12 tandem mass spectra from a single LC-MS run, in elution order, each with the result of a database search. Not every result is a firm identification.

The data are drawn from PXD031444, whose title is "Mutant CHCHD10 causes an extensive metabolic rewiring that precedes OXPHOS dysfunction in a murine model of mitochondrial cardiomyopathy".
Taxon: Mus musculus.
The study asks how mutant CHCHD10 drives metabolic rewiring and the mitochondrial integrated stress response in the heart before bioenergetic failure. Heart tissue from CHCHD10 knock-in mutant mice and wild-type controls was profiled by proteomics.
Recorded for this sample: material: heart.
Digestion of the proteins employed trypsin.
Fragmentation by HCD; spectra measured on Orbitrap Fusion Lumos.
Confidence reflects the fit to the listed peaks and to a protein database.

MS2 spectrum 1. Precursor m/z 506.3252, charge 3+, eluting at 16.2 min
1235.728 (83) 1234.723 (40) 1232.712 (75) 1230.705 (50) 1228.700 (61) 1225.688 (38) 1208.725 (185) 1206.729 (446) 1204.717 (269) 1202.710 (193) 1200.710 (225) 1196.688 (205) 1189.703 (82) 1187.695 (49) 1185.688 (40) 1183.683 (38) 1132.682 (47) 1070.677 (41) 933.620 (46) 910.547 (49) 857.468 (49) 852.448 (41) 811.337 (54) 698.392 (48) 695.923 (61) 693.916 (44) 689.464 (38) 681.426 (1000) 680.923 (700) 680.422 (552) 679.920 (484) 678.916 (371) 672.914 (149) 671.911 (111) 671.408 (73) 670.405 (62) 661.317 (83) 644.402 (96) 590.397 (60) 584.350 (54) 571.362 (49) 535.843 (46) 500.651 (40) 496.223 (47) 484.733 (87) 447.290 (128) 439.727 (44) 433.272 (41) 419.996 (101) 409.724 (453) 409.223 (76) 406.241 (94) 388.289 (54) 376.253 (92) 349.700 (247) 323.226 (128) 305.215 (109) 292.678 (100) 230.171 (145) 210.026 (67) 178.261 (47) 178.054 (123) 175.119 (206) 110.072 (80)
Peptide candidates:
1) [TMTpro]-AAHNLVK[TMTpro]R [99%]
Ion assignments:
* 349.700 = b4++
* 175.119 = y1
* 447.290 = b2
* 305.215 = cleaved tag
* 292.678 = b3++
* 406.241 = b5++
* 376.253 = b1
* 110.072 = H immonium
* 590.397 = y2-NH3
* 584.350 = b3
* 571.362 = y7++
* 910.547 = b6
* 698.392 = b4
* 535.843 = y6++
* 933.620 = y5
* 1070.677 = y6
* 500.651 = prec-NH3+++
* 689.464 = y3-NH3

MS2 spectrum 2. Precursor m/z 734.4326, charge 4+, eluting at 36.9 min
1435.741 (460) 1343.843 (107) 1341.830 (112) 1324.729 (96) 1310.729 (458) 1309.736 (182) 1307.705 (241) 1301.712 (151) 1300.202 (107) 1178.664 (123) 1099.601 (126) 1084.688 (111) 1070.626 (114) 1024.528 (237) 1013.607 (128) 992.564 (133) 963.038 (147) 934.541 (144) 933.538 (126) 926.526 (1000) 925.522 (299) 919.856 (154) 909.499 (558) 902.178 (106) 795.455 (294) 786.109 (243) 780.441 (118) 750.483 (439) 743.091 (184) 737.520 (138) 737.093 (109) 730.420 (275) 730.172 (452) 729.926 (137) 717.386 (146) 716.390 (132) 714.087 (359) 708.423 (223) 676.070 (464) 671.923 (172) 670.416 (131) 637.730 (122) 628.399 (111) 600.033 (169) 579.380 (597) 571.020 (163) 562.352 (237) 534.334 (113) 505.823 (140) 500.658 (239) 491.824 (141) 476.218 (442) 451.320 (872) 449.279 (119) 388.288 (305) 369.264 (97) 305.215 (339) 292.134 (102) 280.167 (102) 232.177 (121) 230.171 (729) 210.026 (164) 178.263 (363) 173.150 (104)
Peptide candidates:
1) [TMTpro]-K[TMTpro]C[Carbamidomethyl]IGK[TMTpro]PGGSLDNSEQK[TMTpro] [90%]
Ion assignments:
* 451.320 = y1
* 579.380 = y2
* 909.499 = y5
* 676.070 = b11+++
* 1435.741 = y11
* 730.172 = prec-NH3++++
* 750.483 = b5++
* 714.087 = b12+++
* 305.215 = cleaved tag
* 925.522 = y12-H2O++
* 795.455 = y4
* 730.420 = prec-NH3++++ 13C
* 786.109 = b14+++
* 500.658 = b5+++
* 1024.528 = y6
* 562.352 = y2-NH3
* 708.423 = y3
* 743.091 = b13+++
* 600.033 = b9+++
* 571.020 = b8+++
* 963.038 = y13++
* 505.823 = b3++
* 737.520 = b1
* 729.926 = prec-H2O++++
* 1013.607 = b11++
* 1099.601 = y15++
* 1178.664 = b14++
* 637.730 = b10+++
* 449.279 = b2++
* 1070.626 = b12++
* 534.334 = b4++
* 369.264 = b1++

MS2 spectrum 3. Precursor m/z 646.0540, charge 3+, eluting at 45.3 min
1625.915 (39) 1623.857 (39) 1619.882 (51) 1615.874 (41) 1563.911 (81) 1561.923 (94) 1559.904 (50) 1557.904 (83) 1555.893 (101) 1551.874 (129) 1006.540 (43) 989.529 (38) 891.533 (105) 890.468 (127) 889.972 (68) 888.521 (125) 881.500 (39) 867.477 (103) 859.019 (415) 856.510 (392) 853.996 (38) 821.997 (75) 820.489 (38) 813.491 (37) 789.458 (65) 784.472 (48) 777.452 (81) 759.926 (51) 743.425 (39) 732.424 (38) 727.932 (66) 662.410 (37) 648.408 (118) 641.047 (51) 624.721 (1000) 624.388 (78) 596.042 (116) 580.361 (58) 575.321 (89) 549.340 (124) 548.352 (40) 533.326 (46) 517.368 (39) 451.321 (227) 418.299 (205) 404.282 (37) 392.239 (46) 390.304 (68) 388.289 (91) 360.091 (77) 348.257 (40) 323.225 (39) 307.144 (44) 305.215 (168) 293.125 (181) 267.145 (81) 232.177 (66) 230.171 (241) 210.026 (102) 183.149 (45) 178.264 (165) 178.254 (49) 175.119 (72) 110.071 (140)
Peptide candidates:
1) [TMTpro]-LMVEM[Oxidation]EK[TMTpro]K[TMTpro] [90%]
Ion assignments:
* 624.721 = prec-CH4SO+++
* 451.321 = y1
* 418.299 = b1
* 305.215 = cleaved tag
* 549.340 = b2
* 648.408 = b3
* 777.452 = b4
* 390.304 = a1
* 727.932 = y7-CH4SO++
* 759.926 = y7++
* 743.425 = b7++
* 989.529 = b6-CH4SO

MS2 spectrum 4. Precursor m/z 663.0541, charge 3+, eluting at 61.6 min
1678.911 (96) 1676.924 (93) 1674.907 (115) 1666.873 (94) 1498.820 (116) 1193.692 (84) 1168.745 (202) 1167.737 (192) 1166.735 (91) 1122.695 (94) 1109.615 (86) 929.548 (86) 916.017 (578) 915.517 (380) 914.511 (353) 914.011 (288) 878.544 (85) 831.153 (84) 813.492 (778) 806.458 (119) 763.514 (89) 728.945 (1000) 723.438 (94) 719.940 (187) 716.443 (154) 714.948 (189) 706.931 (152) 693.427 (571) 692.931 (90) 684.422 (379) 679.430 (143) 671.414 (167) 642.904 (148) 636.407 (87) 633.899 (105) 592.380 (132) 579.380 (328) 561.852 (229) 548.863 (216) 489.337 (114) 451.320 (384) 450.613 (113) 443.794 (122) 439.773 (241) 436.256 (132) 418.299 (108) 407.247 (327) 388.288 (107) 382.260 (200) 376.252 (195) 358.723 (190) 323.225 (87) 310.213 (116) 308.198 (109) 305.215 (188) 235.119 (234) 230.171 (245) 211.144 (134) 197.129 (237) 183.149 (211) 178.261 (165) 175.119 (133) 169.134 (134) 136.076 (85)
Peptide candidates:
1) [TMTpro]-AIFSASIDDK[TMTpro]VGR [90%]
Ion assignments:
* 439.773 = y5++
* 382.260 = y4++
* 376.252 = b1
* 305.215 = cleaved tag
* 175.119 = y1
* 806.458 = y12++
* 1498.820 = y11
* 489.337 = b2
* 723.438 = b4
* 763.514 = y4
* 636.407 = b3
* 1109.615 = b8
* 878.544 = y5
* 1193.692 = y8

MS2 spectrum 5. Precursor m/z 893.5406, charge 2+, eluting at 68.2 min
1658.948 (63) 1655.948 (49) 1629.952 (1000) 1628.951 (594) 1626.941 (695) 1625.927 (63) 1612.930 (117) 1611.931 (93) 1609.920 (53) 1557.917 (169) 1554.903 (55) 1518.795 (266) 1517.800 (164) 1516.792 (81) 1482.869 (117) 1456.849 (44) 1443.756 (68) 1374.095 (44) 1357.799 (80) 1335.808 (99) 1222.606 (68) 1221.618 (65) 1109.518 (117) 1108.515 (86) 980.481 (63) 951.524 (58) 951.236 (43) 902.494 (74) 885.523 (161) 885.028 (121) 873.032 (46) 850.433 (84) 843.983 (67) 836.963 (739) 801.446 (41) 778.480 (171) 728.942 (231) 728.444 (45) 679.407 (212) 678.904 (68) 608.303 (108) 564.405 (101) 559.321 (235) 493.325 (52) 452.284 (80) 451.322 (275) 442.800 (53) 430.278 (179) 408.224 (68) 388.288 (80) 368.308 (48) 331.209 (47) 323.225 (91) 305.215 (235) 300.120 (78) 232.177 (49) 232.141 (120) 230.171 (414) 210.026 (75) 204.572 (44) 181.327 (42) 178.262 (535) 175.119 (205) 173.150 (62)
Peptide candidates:
1) [TMTpro]-FK[TMTpro]TIEEVVGR [90%]
Ion assignments:
* 559.321 = y5
* 305.215 = cleaved tag
* 175.119 = y1
* 430.278 = y4
* 885.523 = prec-NH3++ 13C
* 885.028 = prec-NH3++
* 232.141 = y2
* 452.284 = b1
* 902.494 = y8
* 678.904 = b6++
* 331.209 = y3
* 728.444 = b7++
* 801.446 = y7

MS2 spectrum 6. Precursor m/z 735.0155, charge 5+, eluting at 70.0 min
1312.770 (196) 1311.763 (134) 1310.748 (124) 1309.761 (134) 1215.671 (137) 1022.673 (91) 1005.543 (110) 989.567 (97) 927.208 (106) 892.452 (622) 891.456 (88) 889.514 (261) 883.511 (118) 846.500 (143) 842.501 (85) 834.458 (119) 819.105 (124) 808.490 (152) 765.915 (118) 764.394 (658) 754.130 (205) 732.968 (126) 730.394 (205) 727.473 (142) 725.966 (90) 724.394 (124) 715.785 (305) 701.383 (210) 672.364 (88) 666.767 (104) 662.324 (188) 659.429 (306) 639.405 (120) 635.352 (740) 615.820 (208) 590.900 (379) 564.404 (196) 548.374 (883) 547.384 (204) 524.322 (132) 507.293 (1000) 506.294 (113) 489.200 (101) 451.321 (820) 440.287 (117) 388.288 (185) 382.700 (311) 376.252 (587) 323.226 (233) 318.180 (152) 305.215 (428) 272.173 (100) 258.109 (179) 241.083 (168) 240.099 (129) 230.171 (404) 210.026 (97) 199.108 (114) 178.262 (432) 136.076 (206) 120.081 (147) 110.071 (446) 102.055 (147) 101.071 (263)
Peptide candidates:
1) [TMTpro]-AMQEQLENYDFTK[TMTpro]FHSLK[TMTpro]PK[TMTpro] [99%]
Ion assignments:
* 507.293 = b2
* 548.374 = y2
* 451.321 = y1
* 635.352 = b3
* 764.394 = b4
* 892.452 = b5
* 376.252 = b1
* 110.071 = H immonium
* 305.215 = cleaved tag
* 590.900 = y5++
* 659.429 = y6++
* 715.785 = y10+++
* 101.071 = Q immonium
* 889.514 = y14+++
* 136.076 = Y immonium
* 754.130 = y11+++
* 547.384 = y4++
* 258.109 = int. QE
* 808.490 = y12+++
* 120.081 = F immonium
* 102.055 = E immonium
* 846.500 = y13+++
* 240.099 = int. QE-H2O
* 732.968 = y7++
* 1005.543 = b6
* 927.208 = y15+++
* 666.767 = y9+++

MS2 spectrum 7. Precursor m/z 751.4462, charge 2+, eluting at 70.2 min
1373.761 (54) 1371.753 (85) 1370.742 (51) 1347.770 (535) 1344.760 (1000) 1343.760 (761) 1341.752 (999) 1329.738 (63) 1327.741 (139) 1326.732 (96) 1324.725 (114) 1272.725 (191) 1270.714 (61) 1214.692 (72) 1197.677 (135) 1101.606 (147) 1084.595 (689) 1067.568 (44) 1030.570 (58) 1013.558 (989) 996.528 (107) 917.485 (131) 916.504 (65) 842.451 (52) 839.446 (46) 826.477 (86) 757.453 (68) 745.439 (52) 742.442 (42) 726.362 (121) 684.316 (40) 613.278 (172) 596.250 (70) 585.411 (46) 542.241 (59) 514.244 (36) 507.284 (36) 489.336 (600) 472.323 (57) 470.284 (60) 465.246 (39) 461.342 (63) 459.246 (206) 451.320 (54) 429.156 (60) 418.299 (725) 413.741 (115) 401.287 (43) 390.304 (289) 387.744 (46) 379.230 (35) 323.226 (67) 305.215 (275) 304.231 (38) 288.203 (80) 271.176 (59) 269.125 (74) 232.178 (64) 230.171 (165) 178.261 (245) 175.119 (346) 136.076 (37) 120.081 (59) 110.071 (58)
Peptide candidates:
1) [TMTpro]-LAPGNC[Carbamidomethyl]LAILR [99%]
Ion assignments:
* 1013.558 = y9
* 418.299 = b1
* 1084.595 = y10
* 489.336 = b2
* 175.119 = y1
* 390.304 = a1
* 305.215 = cleaved tag
* 613.278 = int. PGNC[Carbamidomethyl]LA
* 1101.606 = b8
* 917.485 = b6
* 996.528 = y9-NH3
* 288.203 = y2
* 269.125 = int. PGN
* 1214.692 = b9
* 757.453 = b5
* 916.504 = y8
* 461.342 = a2
* 429.156 = int. PGNC[Carbamidomethyl]
* 542.241 = int. PGNC[Carbamidomethyl]L
* 271.176 = y2-NH3
* 1030.570 = b7
* 472.323 = y4
* 842.451 = y7-NH3
* 745.439 = y6
* 585.411 = y5
* 1067.568 = y10-NH3
* 401.287 = y3
* 742.442 = prec-H2O++
* 507.284 = y9++

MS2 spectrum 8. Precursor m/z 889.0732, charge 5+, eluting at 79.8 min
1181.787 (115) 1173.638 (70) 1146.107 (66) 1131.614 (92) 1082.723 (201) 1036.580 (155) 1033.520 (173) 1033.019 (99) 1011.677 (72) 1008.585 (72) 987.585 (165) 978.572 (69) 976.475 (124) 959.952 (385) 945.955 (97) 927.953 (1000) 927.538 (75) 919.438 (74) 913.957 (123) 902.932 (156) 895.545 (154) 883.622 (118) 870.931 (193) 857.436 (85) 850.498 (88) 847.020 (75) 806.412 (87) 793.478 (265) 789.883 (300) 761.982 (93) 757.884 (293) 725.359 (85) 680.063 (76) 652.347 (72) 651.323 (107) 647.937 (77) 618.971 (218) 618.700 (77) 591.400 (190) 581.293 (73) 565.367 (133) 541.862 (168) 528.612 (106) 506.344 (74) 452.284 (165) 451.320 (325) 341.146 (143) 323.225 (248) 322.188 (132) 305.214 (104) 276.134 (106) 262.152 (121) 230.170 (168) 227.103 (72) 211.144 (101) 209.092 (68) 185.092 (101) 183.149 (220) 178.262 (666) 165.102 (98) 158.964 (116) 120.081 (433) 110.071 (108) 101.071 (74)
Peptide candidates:
1) [TMTpro]-FILDGWHEM[Oxidation]EPENPLFQPSPSM[Oxidation]NNLVAQK[TMTpro]K[TMTpro] [99%]
Ion assignments:
* 120.081 = F immonium
* 959.952 = b13++
* 451.320 = y1
* 789.883 = b10++
* 793.478 = b4
* 1082.723 = y4
* 591.400 = y5++
* 541.862 = y4++
* 452.284 = b1
* 902.932 = b12++
* 1036.580 = b6
* 895.545 = y11-CH4SO++
* 341.146 = int. PEN
* 565.367 = b2
* 883.622 = y2
* 1181.787 = y5
* 110.071 = H immonium
* 305.214 = cleaved tag
* 761.982 = y8++
* 850.498 = b5
* 725.359 = b9++
* 618.700 = y11+++
* 647.937 = y6++
* 680.063 = y13+++
* 927.538 = y11++
* 101.071 = Q immonium
* 506.344 = y3++
* 1008.585 = a6
* 1011.677 = y3
* 1173.638 = b7

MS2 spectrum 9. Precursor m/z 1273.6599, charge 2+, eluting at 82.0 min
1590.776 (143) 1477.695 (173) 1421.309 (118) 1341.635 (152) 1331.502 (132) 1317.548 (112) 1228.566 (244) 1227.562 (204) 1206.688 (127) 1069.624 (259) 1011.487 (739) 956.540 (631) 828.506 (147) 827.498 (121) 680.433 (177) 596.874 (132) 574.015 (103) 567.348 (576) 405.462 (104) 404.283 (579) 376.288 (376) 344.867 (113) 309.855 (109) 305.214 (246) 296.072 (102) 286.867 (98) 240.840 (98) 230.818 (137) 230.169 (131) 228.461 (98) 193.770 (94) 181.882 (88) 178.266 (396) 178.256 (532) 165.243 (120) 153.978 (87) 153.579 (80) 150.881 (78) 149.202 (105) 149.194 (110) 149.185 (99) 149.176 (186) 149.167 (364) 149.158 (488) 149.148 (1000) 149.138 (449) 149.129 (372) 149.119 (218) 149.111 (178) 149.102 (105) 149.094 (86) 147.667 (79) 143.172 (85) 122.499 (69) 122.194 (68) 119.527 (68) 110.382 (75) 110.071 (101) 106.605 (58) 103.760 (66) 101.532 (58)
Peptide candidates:
1) [TMTpro]-VYLFELHITDAQTTSAGGYR [90%]
Ion assignments:
* 1011.487 = y10
* 956.540 = b5
* 404.283 = b1
* 567.348 = b2
* 376.288 = a1
* 1069.624 = b6
* 305.214 = cleaved tag
* 1228.566 = y12 13C
* 1227.562 = y12
* 680.433 = b3
* 1477.695 = y14
* 1590.776 = y15
* 1206.688 = b7
* 827.498 = b4
* 110.071 = H immonium

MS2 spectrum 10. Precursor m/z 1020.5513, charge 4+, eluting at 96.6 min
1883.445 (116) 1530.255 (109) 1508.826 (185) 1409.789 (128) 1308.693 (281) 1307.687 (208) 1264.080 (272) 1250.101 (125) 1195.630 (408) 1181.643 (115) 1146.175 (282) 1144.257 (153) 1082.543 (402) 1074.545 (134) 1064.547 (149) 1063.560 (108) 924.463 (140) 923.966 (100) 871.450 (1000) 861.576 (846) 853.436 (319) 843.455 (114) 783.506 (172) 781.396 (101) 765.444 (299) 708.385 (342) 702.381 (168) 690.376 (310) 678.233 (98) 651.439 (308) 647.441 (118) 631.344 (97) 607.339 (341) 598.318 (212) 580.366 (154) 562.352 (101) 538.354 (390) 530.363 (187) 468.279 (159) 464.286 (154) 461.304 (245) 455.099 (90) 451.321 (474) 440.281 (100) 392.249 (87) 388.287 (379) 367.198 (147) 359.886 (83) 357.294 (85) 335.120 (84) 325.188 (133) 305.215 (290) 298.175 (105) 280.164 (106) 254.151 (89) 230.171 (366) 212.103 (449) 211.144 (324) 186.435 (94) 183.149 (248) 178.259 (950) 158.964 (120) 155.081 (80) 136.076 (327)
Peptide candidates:
1) [TMTpro]-YYAVNFPMRDGIDDESYGQIFK[TMTpro]PIISK[TMTpro] [90%]
Ion assignments:
* 861.576 = y5
* 451.321 = y1
* 538.354 = y2
* 136.076 = Y immonium
* 651.439 = y3
* 305.215 = cleaved tag
* 702.381 = b3
* 468.279 = b1
* 924.463 = b13++ 13C
* 647.441 = y6++
* 781.396 = b10++
* 923.966 = b13++
* 440.281 = a1
* 631.344 = b2

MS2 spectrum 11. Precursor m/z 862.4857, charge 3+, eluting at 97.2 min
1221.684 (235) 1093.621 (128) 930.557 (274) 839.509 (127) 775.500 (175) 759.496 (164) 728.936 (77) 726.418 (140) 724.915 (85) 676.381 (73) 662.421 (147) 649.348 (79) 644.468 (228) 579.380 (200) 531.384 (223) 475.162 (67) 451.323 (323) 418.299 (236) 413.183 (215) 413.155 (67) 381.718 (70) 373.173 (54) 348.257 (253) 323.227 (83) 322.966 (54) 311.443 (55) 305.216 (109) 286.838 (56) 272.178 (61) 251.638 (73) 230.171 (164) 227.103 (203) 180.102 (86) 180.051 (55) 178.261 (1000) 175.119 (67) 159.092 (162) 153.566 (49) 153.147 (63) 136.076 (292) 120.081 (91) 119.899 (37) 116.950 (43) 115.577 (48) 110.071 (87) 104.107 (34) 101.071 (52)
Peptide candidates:
1) [TMTpro]-ILIDNGYQPEWILM[Oxidation]QK[TMTpro] [99%]
Ion assignments:
* 451.323 = y1
* 136.076 = Y immonium
* 930.557 = b6
* 418.299 = b1
* 1221.684 = b8
* 644.468 = b3
* 531.384 = b2
* 413.183 = int. PEW
* 227.103 = int. PE
* 579.380 = y2
* 775.500 = y4-CH4SO
* 759.496 = b4
* 159.092 = W immonium
* 662.421 = y3-CH4SO
* 726.418 = y3
* 1093.621 = b7
* 305.216 = cleaved tag
* 101.071 = Q immonium

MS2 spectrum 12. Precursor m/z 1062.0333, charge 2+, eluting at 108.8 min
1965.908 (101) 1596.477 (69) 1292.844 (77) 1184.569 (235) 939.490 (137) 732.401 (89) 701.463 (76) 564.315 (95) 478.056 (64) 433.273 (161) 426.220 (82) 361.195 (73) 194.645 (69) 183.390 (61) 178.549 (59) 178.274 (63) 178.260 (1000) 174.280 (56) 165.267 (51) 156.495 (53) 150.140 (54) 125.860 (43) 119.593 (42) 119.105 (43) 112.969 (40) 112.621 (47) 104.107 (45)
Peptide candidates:
1) [TMTpro]-QMLFDLESAYNAFNR [60%]
Ion assignments:
* 1184.569 = y10
* 433.273 = b1
* 939.490 = b5
* 564.315 = b2